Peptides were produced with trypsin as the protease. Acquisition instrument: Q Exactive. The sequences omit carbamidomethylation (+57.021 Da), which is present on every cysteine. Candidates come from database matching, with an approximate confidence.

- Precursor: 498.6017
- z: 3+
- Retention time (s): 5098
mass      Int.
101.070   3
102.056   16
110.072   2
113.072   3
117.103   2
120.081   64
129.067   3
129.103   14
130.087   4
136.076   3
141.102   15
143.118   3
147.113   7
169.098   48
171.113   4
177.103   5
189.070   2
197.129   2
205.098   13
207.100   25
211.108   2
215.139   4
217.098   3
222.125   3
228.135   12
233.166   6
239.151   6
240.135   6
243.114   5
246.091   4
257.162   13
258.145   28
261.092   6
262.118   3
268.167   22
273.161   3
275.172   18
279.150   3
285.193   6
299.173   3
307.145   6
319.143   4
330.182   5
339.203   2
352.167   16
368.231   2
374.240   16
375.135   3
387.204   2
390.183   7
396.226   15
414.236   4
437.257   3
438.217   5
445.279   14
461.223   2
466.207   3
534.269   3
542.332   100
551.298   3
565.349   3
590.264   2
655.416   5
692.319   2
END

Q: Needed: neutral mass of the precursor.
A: First m/z − 1.00728, then × 3: 1492.783 Da.

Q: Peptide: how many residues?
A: 14 residues.

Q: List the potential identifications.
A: {"FGFIGGMEIPAVQK": 0.99}

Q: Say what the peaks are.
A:
| m/z | ion |
|---|---|
| 147.113 | y1+ |
| 275.172 | y2+ |
| 374.240 | y3+ |
| 445.279 | y4+ |
| 542.332 | y5+ |
| 655.416 | y6+ |
| 205.098 | b2+ |
| 352.167 | b3+ |
| 129.103 | y1-H2O+ |
| 130.087 | y1-NH3+ |
| 257.162 | y2-H2O+ |
| 258.145 | y2-NH3+ |
| 692.319 | b7-H2O+ |
| 177.103 | a2+ |
| 141.102 | int(PA-CO) |
| 143.118 | int(IG-CO) |
| 169.098 | int(PA) |
| 171.113 | int(IG) |
| 189.070 | int(GM) |
| 228.135 | int(VQ) |
| 246.091 | int(GGM) |
| 261.092 | int(ME) |
| 268.167 | int(PAV) |
| 299.173 | int(AVQ) |
| 375.135 | int(GGME) |
| 396.226 | int(PAVQ) |
| 101.070 | immonium Q |
| 102.056 | immonium E |
| 120.081 | immonium F |

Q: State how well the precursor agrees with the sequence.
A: Error +5.6 ppm vs. calculated m/z 498.5989.

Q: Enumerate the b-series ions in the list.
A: b2 and b3.

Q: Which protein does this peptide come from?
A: ABC transporter substrate-binding protein PnrA-like domain-containing protein (HMPREF9195_00118, A0AA87THL6, Treponema medium), residues 170 to 183 (shared; other genes: 1).